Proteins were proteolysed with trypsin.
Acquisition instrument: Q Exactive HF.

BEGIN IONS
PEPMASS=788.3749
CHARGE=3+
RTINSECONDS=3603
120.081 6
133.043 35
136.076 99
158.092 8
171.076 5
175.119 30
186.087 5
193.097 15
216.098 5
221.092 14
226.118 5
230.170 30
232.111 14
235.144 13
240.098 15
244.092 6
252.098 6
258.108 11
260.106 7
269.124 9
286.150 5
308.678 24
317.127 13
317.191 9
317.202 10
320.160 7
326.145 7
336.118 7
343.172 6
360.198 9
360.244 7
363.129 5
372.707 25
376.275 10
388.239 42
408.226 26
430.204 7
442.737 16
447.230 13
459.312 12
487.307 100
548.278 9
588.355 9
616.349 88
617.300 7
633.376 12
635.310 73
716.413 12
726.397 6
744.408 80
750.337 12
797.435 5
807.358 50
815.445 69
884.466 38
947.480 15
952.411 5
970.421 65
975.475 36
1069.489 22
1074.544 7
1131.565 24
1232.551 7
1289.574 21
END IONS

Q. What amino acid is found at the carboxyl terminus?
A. R = arginine.

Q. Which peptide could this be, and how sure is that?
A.
#1 [TMT6plex]-SAVEQAC[Carbamidomethyl]VGYVYGDSTSGQR, near certain, 99%

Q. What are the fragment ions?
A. [(487.307, "b3"), (136.076, "Y immonium"), (616.349, "b4"), (744.408, "b5"), (635.310, "y6"), (815.445, "b6"), (970.421, "y9"), (807.358, "y8"), (388.239, "b2"), (975.475, "b7"), (133.043, "C(cam) immonium"), (230.170, "whole tag"), (175.119, "y1"), (1131.565, "b9"), (1069.489, "y10"), (1289.574, "y12"), (947.480, "a7"), (193.097, "internal GY-CO"), (240.098, "internal EQ-H2O"), (221.092, "internal GY"), (232.111, "internal C[Carbamidomethyl]V-CO"), (317.127, "internal C[Carbamidomethyl]VG"), (447.230, "y4"), (459.312, "a3"), (716.413, "a5"), (750.337, "y7"), (258.108, "internal EQ"), (317.202, "b1"), (588.355, "a4"), (548.278, "y5"), (360.198, "y3"), (158.092, "y1-NH3"), (360.244, "a2"), (1232.551, "y11"), (430.204, "y4-NH3"), (1074.544, "b8"), (336.118, "internal YGD"), (320.160, "internal VGY"), (617.300, "y6-H2O"), (260.106, "internal C[Carbamidomethyl]V"), (343.172, "y3-NH3"), (726.397, "b5-H2O"), (952.411, "y9-H2O"), (286.150, "y2-NH3"), (797.435, "b6-H2O"), (186.087, "internal GQ")]

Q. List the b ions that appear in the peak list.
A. b1, b2, b3, b4, b5, b6, b7, b8 and b9.

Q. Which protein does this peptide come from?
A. Sterol carrier protein 2 (Scp2, P32020), residues 55 to 74.